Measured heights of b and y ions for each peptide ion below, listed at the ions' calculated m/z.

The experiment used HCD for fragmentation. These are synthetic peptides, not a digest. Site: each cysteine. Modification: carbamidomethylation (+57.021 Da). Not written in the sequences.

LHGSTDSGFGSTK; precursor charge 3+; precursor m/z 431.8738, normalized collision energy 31
147.113/100 y1
392.214/90 y4
596.304/67 y6
251.150/63 b2
539.282/41 y5
683.336/33 y7
248.160/29 y2
270.145/20 y5 2+
335.193/20 y3
496.251/18 b5
755.332/16 b8
308.172/15 b3
611.278/13 b6
349.659/12 b7 2+

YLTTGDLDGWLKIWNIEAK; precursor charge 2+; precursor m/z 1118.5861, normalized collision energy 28
980.512/100 y17 2+
1357.763/59 y11
760.399/45 y6
929.989/32 y16 2+
218.150/27 y2
1001.578/26 y8
1114.662/24 y9
1472.790/23 y12
1476.773/21 b13
1585.874/19 y13
1757.922/18 y15
873.483/17 y7
1037.054/15 y18 2+
1889.980/14 b16
574.320/13 y5
347.193/12 y3
1300.741/12 y10
1235.594/11 b11
277.155/11 b2
651.298/11 b6
679.385/10 y11 2+
147.113/10 y1
1010.015/10 b17 2+

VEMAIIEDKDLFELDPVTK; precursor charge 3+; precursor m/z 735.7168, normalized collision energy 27
831.435/100 y14 2+
887.977/61 y15 2+
444.282/60 y4
989.016/60 y17 2+
801.435/47 y7
229.118/43 b2
923.496/40 y16 2+
948.504/33 y8
774.893/27 y13 2+
559.309/23 y5
710.372/22 y12 2+
672.393/20 y6
248.160/13 y2
147.113/13 y1
431.196/12 b4
360.159/11 b3
1176.615/10 y10
474.755/10 y8 2+
544.280/9 b5
1257.640/9 b11

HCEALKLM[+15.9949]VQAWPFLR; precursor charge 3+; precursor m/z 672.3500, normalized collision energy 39
532.324/100 y4
789.441/72 y6
175.119/64 y1
298.097/62 b2
917.499/59 y7
718.404/49 y5
611.261/48 b5
1016.568/43 y8
498.177/41 b4
427.139/16 b3
288.203/13 y2
739.356/11 b6
435.271/9 y3
426.723/8 b7 2+
852.440/7 b7
266.666/6 y4 2+
702.895/5 y11 2+
1276.687/5 y10
1163.603/5 y9
1226.602/3 b10
1098.543/3 b9
939.492/3 y15 2+

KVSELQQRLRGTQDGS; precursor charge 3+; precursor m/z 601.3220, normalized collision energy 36
787.898/100 y14 2+
837.432/61 y15 2+
679.860/10 y12 2+
744.382/9 y13 2+
228.171/5 b2
106.050/5 y1
163.071/3 y2
623.318/2 y11 2+
833.411/2 y8
820.447/2 b14 2+
406.157/1 y4
559.289/1 y10 2+
848.958/1 b15 2+
495.260/1 y9 2+
720.327/1 y7
278.098/1 y3
762.934/1 b13 2+
557.329/1 b5
564.226/1 y6
444.245/1 b4
685.388/1 b6
315.203/1 b3
969.548/1 b8
541.819/1 b9 2+
485.277/1 b8 2+
507.205/1 y5

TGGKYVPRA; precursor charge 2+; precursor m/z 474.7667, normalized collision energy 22
605.341/100 y5
395.732/43 y7 2+
424.243/30 y8 2+
442.277/28 y4
343.209/26 y3
344.193/23 b4
507.256/15 b5
430.243/11 b8 2+
367.221/10 y6 2+
790.457/4 y7
216.098/4 b3
159.076/4 b2
733.436/3 y6

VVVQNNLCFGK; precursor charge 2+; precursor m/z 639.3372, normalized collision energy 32
199.144/100 b2
1079.530/88 y9
852.403/80 y7
980.462/48 y8
511.233/46 y4
351.203/25 y3
738.360/23 y6
204.134/22 y2
624.317/17 y5
298.213/8 b3
490.735/7 y8 2+
1178.599/7 y10
147.113/4 y1
540.269/4 y9 2+